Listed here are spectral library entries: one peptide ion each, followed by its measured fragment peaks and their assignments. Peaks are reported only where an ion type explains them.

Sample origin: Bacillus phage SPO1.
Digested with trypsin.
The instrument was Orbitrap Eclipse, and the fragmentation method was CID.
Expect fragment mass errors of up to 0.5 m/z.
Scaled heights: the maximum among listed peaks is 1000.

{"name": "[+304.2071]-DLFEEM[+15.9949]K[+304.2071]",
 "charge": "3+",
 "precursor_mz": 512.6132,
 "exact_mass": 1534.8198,
 "peaks": [[299.7,808,"y2^2"],[340.7,91,"b3^2"],[364.2,854,"y3^2"],[405.5,448,"b4^2"],[428.6,328,"y4^2"],[451.2,1000,"y1"],[460.7,59,"b5-H2O^2"],[469.7,516,"b5^2"],[493.2,46,"y5-H2O^2"],[502.1,44,"y5^2"],[533.1,246,"b2"],[543.2,824,"b6^2"],[598.1,463,"y2"],[599.2,80,"y2 iso1"],[680.2,801,"b3"],[681.1,204,"b3 iso1"],[709.2,52,"y3-H2O"],[727.2,112,"y3"],[809.1,674,"b4"],[810.2,191,"b4 iso1"]]}
Posterior probability: 0.99

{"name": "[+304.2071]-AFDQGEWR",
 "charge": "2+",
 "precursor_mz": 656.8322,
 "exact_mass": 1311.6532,
 "peaks": [[343.1,19,"y2-H2O"],[344.1,48,"y2-NH3"],[361.1,514,"y2"],[362.3,23,"y2 iso1"],[376.2,96,"b1"],[523.1,57,"b2"],[638.1,1000,"b3"],[639.1,78,"b3 iso1"],[647.8,53,"p-H2O^2"],[675.1,919,"y5"],[676.1,73,"y5 iso1"],[766.0,40,"b4"],[790.2,25,"y6"],[823.3,50,"b5"],[924.2,42,"a6"],[937.1,94,"y7"],[952.2,590,"b6"],[953.4,48,"b6 iso1"],[1138.2,47,"b7"],[1139.1,19,"b7 iso1"]]}
Posterior probability: 0.99